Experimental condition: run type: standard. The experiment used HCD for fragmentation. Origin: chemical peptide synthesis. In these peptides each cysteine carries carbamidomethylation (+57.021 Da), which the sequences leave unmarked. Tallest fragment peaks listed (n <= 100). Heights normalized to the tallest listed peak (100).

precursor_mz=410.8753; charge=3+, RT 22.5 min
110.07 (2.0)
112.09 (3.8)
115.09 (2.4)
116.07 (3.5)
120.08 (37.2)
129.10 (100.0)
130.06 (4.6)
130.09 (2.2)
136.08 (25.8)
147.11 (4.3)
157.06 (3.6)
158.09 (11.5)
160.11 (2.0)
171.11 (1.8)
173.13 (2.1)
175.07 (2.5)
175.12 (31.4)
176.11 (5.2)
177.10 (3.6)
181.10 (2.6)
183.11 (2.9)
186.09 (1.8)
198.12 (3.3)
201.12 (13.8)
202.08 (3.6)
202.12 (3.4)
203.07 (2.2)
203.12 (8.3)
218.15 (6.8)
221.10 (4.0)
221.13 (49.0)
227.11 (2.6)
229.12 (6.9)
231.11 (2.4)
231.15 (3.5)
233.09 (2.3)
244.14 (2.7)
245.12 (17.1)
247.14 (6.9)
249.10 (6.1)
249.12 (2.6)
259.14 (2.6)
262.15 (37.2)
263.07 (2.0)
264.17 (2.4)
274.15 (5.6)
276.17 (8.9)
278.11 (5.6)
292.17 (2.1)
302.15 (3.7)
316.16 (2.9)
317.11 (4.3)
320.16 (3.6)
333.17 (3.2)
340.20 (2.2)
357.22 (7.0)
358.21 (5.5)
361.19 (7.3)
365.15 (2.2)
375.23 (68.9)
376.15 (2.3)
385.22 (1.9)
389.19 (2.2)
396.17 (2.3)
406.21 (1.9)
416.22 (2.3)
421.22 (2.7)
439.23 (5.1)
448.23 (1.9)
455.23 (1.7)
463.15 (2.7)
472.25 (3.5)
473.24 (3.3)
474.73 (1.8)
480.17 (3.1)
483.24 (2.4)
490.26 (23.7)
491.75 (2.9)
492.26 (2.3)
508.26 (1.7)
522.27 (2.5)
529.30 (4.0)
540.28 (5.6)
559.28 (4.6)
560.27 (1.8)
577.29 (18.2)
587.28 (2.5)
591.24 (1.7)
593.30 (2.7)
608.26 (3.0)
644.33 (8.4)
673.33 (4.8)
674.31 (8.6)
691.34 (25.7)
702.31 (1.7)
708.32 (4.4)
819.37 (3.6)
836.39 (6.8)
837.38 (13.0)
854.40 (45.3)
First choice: TFKYNSDLSR
P(correct): 99%
Modified residues: none | Share of listed intensity explained: 66% | Cleavages seen: 8 of 9 | Order not shown by the fragments: T1-F2
Labelled peaks:
ion	m/z
y1	175.12
y2	262.15
y3	375.23
y4	490.26
y5	577.29
y6	691.34
y7	854.40
y8^2+	491.75
b2	249.12
b4	540.28
y1-17	158.09
y2-18	244.14
y2-17	245.12
y3-18	357.22
y3-17	358.21
y4-18	472.25
y4-17	473.24
y5-18	559.28
y5-17	560.27
y6-18	673.33
y6-17	674.31
y7-18	836.39
y7-17	837.38
y8-17^2+	483.24
b2-18	231.11
b4-18	522.27
a2	221.13
int. LS-28	173.13
int. SD-28	175.07
int. LS-18	183.11
int. LS	201.12
int. NS	202.08
int. SD	203.07
int. DL	229.12
int. KY-28	264.17
int. FK	276.17
int. YN	278.11
int. KY	292.17
int. NSD	317.11
int. YNS	365.15
int. KYN	406.21
int. FKY	439.23
int. YNSD	480.17
immonium R-17	112.09
immonium F	120.08
immonium Y	136.08